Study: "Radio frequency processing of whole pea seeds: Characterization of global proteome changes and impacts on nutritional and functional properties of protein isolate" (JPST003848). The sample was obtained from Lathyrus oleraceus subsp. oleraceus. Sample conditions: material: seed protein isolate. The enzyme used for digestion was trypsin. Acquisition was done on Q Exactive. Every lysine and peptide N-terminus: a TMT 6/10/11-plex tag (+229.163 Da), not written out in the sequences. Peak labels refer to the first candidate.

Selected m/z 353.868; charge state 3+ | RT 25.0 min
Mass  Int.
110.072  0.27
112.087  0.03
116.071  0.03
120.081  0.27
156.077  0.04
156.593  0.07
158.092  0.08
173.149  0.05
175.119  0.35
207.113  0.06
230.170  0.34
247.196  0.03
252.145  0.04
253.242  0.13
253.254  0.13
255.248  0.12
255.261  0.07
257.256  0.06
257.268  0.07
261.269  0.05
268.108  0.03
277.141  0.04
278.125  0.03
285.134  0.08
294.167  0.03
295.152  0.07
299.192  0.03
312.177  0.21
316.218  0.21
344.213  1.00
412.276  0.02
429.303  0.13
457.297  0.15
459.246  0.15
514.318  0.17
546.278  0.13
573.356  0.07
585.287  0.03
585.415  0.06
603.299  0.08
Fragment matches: {"175.119": "y1", "312.177": "y2", "156.593": "y2++", "459.246": "y3", "546.278": "y4", "603.299": "y5", "344.213": "b1", "457.297": "b2", "514.318": "b3", "158.092": "y1-NH3", "294.167": "y2-H2O", "295.152": "y2-NH3", "585.287": "y5-H2O", "316.218": "a1", "429.303": "a2", "285.134": "int(FH)", "110.072": "immonium H", "112.087": "immonium R-NH3", "120.081": "immonium F", "230.170": "cleaved tag"}
Proposed sequence: NLGSFHR (firm)
Molecular formula: C44[13C]4H75N14[15N]O12 | Bond coverage: 6 of 6 | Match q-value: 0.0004 | Species: Pisum sativum